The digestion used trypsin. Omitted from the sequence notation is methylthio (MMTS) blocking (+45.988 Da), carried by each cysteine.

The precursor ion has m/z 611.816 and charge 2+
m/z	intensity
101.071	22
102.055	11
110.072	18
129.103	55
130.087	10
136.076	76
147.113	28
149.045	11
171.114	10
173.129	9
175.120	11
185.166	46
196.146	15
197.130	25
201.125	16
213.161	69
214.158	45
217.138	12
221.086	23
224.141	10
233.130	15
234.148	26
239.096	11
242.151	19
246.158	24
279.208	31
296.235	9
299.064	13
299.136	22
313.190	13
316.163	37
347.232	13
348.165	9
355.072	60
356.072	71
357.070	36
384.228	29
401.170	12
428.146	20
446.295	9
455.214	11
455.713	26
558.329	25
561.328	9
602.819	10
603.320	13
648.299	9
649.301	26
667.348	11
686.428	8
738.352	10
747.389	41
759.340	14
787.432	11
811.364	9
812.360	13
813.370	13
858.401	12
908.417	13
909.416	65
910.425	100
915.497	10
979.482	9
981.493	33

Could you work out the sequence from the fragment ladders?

The 2+ precursor ion, m/z 611.816, has neutral mass 1221.617 Da.

y ions read from the C-terminal end; the starting point is water plus a proton (19.018):
y1 147.113: +128.095 = K
y2 234.148: +87.035 = S
y3 347.232: +113.084 = L/I
y4 446.295: +99.063 = V
y5 561.328: +115.033 = D
y 747.389: +186.061 = a gap that fits W, or A + D, or E + G (order open)
y 981.493: +234.104 = a gap that fits A + Y, or F + S, or H + P (order open)
Whole peptide (MH+) minus the last y ion: 241.13 = a gap that fits L/I + Q (order open)

The b series is read from the N-terminus and starts from a proton (1.007):
b2 242.151: +241.144 = a gap that fits L/I + Q (order open)
b3 313.190: +71.039 = A

Across the two ladders, b 313.190 to the complement of y 747.389: 163.05 = Y

Combined: (241.144 Da)AY(186.061 Da)DVLSK. These steps give only the mass of each gap. Mass does not tell L from I, so L stands for either.

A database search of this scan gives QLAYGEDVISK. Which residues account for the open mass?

Gap 241.144 -> QL (241.143)
Gap 186.061 -> GE (186.064)
Peptide mass: 1221.624 Da (calculated).

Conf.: 90%
Annotation: 101.071 -> a1+ | 102.055 -> imm E | 129.103 -> y1-H2O+ | 130.087 -> y1-NH3+ | 136.076 -> imm Y | 147.113 -> y1+ | 214.158 -> a2+ | 224.141 -> b2-H2O+ | 234.148 -> y2+ | 242.151 -> b2+ | 313.190 -> b3+ | 347.232 -> y3+ | 401.170 -> int(GEDV) | 446.295 -> y4+ | 561.328 -> y5+ | 602.819 -> precursor-H2O++ | 603.320 -> precursor-H2O++ M+1 | 747.389 -> y7+ | 759.340 -> b7-H2O+ | 858.401 -> b8-H2O+ | 981.493 -> y9+